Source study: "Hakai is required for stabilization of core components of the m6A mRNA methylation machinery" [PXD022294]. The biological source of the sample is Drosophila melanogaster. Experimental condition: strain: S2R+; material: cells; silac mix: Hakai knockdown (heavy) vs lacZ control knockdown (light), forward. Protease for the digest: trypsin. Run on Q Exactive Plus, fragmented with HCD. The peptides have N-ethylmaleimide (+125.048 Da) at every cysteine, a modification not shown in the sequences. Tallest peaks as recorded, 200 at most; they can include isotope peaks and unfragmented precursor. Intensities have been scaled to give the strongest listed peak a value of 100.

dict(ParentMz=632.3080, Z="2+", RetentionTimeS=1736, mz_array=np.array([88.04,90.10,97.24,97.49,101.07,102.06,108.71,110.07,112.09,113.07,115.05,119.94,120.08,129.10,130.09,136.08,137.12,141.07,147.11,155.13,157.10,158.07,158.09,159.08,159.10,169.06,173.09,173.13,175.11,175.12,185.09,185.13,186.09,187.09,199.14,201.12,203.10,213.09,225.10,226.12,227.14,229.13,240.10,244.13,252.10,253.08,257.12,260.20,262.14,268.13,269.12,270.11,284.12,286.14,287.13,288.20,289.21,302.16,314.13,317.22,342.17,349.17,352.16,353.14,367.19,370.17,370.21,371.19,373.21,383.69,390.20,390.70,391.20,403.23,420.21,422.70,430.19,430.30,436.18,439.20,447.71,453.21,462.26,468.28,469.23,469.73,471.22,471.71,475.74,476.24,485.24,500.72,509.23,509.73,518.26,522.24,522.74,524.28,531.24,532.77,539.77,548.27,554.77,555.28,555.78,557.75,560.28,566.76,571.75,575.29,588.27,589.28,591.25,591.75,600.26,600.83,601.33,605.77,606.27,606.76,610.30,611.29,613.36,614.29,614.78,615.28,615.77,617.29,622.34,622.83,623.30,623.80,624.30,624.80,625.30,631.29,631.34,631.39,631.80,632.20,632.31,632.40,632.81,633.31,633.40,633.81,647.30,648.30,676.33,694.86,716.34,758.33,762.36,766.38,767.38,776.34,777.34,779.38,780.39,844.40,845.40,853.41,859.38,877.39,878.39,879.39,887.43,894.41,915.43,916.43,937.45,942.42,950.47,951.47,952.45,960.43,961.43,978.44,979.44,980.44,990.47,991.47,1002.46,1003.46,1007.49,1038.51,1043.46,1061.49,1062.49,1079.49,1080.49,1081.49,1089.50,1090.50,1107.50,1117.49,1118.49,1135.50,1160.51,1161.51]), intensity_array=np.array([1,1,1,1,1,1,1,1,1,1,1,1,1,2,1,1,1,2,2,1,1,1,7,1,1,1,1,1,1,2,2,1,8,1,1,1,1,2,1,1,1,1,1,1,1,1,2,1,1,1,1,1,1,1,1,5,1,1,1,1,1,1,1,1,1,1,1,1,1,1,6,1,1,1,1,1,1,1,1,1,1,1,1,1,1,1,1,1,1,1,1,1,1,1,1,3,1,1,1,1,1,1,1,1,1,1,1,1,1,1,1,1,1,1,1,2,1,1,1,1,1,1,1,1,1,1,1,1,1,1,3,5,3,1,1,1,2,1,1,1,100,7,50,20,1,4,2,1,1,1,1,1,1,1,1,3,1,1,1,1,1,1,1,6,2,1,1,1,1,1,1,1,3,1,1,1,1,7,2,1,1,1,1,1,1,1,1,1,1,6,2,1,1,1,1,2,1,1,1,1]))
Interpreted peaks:
  175.12 y_1
  462.26 y_3
  779.38 y_6
  390.20 y_6++
  894.41 y_7
  447.71 y_7++
  1007.49 y_8
  539.77 y_9++
  575.29 y_10++
  186.09 b_2
  257.12 b_3
  370.21 b_4
  485.24 b_5
  1089.50 b_10
  762.36 y_6-NH3
  877.39 y_7-NH3
  439.20 y_7-NH3++
  990.47 y_8-NH3
  169.06 b_2-NH3
  240.10 b_3-NH3
  158.09 a_2
  229.13 a_3
  623.80 precursor-NH3++
  632.31 precursor++
  371.19 int(AALD)
  88.04 Imm-D
  102.06 Imm-E
  112.09 Imm-R-NH3
  159.10 a_2 iso1
  187.09 b_2 iso1
  390.70 y_6++ iso1
  391.20 y_6++ iso2
  624.30 precursor-NH3++ iso1
  624.80 precursor-NH3++ iso2
  625.30 precursor-NH3++ iso3
  632.81 precursor++ iso1
  633.31 precursor++ iso2
  633.81 precursor++ iso3
  780.39 y_6 iso1
  878.39 y_7-NH3 iso1
  879.39 y_7-NH3 iso2
  991.47 y_8-NH3 iso1
  1090.50 b_10 iso1
Ranked matches:
- NAALDSTEMRR (very strong, 98%)
Modified residues: none
Error: -1.8 ppm
Cleavages seen: 7 of 10
Source protein: Importin subunit alpha (Kap-alpha1, O76521)
Precursor neutral mass: 1262.601 Da
Residues the ladder does not order: S6-E8, M9-R10